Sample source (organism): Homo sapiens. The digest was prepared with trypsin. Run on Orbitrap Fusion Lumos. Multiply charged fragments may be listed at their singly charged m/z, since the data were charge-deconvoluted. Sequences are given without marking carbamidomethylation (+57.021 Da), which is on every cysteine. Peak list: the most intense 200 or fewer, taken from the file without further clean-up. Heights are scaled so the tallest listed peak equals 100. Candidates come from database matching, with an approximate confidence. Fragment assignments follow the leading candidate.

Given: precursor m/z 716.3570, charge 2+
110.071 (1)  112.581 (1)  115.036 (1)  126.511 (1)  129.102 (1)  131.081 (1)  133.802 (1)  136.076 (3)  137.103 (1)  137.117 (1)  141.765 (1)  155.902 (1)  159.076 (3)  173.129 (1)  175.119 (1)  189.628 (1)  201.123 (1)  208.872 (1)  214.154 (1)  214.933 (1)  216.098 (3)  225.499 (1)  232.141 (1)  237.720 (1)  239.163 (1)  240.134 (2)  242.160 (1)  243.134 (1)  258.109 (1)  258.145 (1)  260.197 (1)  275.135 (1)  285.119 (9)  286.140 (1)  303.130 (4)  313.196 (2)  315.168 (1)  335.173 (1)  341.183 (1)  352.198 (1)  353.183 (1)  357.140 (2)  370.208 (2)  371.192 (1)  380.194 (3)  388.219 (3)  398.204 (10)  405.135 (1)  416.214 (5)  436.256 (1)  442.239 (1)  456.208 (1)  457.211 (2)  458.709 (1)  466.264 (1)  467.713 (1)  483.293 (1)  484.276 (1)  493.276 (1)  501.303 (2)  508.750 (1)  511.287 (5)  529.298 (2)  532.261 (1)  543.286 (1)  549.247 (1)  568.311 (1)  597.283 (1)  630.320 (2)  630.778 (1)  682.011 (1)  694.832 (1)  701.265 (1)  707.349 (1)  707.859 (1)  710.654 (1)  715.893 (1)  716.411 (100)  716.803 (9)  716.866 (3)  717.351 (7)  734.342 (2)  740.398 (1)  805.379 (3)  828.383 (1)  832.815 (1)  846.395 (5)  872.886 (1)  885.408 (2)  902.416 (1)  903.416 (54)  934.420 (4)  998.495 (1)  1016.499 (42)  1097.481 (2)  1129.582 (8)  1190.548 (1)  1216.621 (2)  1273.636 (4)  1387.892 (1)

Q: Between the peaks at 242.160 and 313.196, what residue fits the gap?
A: A gap of 71.036 fits alanine (A), residue mass 71.037.

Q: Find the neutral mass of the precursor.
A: Subtract 1.00728 from the m/z and multiply the result by 2: 1430.699 Da.

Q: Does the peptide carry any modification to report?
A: Affirmative: a heavy SILAC label on K15.

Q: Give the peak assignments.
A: 131.081 -> a2; 137.117 -> y1-H2O; 159.076 -> b2; 173.129 -> internal-SI-CO; 201.123 -> internal-SI; 216.098 -> b3; 240.134 -> internal-GSI-H2O; 242.160 -> y2; 258.145 -> internal-GSI; 275.135 -> a4; 285.119 -> b4-H2O; 303.130 -> b4; 313.196 -> y3; 388.219 -> a5; 398.204 -> b5-H2O; 416.214 -> b5; 442.239 -> y4; 501.303 -> a6; 508.750 -> y10(2+); 511.287 -> b6-H2O; 529.298 -> b6; 543.286 -> y5; 568.311 -> b7-H2O; 630.320 -> y6; 707.349 -> precursor-H2O(2+); 828.383 -> y8-H2O; 846.395 -> y8; 885.408 -> y9-H2O; 903.416 -> y9; 998.495 -> y10-H2O; 1016.499 -> y10; 1129.582 -> y11; 1190.548 -> b13; 1216.621 -> y12; 1273.636 -> y13

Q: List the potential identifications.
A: SAGSILGESSTEASK[Label:13C(6)15N(2)] (prob. 0.99)

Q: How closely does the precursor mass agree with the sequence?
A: The mass error is +1.0 ppm, as the calculated m/z is 716.3563.

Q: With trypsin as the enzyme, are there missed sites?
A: No missed cleavages.